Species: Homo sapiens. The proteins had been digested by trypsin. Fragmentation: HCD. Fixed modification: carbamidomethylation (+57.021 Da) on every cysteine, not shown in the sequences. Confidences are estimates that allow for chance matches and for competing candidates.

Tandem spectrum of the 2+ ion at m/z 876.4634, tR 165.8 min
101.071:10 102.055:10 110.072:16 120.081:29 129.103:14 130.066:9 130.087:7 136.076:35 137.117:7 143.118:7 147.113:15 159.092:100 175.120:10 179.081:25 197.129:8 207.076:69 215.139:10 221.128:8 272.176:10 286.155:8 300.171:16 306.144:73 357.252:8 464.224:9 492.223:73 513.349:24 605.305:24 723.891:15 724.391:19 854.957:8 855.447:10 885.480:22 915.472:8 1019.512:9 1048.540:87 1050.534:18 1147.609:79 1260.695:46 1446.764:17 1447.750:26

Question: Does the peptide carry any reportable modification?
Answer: Yes. Modification(s): carbamylation on the N-terminus.

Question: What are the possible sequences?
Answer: (carb)-YVWLVYEQDRPLK
Estimated probability: 0.99

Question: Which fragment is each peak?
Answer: Q immonium (101.071); E immonium (102.055); y1-H2O (129.103); y1-NH3 (130.087); Y immonium (136.076); y1 (147.113); W immonium (159.092); a1 (179.081); b1 (207.076); int. WL-CO (272.176); int. VW (286.155); int. WL (300.171); b2 (306.144); y3 (357.252); a3 (464.224); b3 (492.223); y4 (513.349); b4 (605.305); y11++ (723.891); y11++ 13C (724.391); y7 (885.480); y8 (1048.540); y9 (1147.609); y10 (1260.695); y11 (1446.764)

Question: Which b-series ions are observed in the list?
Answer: b1, b2, b3 and b4.

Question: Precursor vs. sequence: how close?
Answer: The error is +4.6 ppm relative to the theoretical m/z of 876.4594.